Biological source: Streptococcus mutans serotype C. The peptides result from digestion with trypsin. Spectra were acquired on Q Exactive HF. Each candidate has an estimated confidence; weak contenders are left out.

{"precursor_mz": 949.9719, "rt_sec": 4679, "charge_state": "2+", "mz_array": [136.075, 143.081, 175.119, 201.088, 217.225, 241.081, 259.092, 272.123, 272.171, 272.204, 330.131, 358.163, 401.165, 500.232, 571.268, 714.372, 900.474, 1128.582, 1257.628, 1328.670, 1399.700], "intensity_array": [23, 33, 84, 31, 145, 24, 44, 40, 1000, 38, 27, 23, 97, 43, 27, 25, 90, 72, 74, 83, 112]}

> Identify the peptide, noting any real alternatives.
AAEEVAAEDISVEVVDPR, probability 0.99

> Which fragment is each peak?
y1 (175.119); y2 (272.171); y6 (714.372); y8 (900.474); y10 (1128.582); y11 (1257.628); y12 (1328.670); y13 (1399.700); b2 (143.081); b3 (272.123); b4 (401.165); b5 (500.232); b6 (571.268); int AE (201.088); int EE-H2O (241.081); int EE (259.092)

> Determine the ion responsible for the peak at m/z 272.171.
For m/z 272.171, the assignment is y2: the last 2 residues (PR), charge 1+.

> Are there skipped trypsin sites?
Zero.

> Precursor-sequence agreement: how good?
Calculated m/z: 949.9707; error: +1.2 ppm.